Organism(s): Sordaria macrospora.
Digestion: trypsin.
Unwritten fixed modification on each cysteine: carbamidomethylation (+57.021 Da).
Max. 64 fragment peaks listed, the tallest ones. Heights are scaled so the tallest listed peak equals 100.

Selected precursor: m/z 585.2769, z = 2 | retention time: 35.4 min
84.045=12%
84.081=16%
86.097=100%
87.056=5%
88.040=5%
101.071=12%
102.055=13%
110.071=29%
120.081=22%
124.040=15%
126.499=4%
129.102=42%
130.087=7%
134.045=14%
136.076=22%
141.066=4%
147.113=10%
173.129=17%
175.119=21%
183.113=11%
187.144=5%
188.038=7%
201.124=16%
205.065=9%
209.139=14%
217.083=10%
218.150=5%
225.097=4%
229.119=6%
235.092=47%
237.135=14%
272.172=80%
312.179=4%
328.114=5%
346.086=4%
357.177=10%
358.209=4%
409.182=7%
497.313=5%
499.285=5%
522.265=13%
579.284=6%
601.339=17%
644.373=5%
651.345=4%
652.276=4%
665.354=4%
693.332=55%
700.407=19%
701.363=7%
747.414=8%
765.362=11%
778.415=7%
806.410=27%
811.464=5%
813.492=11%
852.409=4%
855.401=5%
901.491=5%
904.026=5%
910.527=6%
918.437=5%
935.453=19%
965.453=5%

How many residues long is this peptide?
11 residues in total.

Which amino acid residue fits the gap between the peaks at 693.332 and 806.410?
The spacing of 113.078 matches leucine or isoleucine (L/I), whose residue mass is 113.084.

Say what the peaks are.
- y_1, 134.045
- y_2, 235.092
- b_2, 237.135
- b_4, 409.182
- b_5, 522.265
- b_6, 579.284
- b_7, 693.332
- b_8, 806.410
- b_9, 935.453
- y_2-H2O, 217.083
- b_9-NH3, 918.437
- a_2, 209.139
- a_8, 778.415
- int. DL-CO, 201.124
- int. DL, 229.119
- int. NLE, 357.177
- imm E-H2O, 84.045
- imm L/I, 86.097
- imm N, 87.056
- imm D, 88.040
- imm E, 102.055
- imm H, 110.071

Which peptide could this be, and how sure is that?
HVGDLGNLETD (firm)

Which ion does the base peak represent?
That peak, m/z 86.097, is imm L/I: the immonium ion of leucine or isoleucine.

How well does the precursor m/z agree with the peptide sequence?
Referenced to the computed m/z of 585.2753, the error is +2.7 ppm.